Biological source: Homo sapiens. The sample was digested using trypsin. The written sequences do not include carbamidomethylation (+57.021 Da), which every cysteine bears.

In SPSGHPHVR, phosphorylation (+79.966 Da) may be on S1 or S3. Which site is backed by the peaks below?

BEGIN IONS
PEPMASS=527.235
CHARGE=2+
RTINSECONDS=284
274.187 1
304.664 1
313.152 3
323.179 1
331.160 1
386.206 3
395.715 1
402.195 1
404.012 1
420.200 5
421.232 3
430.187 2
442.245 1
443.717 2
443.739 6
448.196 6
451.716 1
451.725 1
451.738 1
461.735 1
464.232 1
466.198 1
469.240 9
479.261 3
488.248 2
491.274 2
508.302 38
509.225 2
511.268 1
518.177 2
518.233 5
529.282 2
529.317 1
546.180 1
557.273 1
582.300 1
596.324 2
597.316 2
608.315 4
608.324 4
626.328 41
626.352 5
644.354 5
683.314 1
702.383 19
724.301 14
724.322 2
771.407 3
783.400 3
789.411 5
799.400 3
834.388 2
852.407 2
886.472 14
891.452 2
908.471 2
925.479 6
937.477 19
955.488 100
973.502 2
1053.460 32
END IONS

Site = S1; peptide = S[Phospho]PSGHPHVR. y8^2 at 443.739, y7 at 789.411 and y8 at 886.472 can be explained by S1 but not by S3.

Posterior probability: 99%
Peak identities: 508.30: y4; 702.38: y6; 886.47: y8; 448.20: b5-98; 443.74: y8^2; 789.41: y7; 518.23: parent-18^2; 771.41: y7-18; 386.21: y7-18^2; 518.18: a5; 491.27: y4-17; 274.19: y2; 546.18: b5; 323.18: y5^2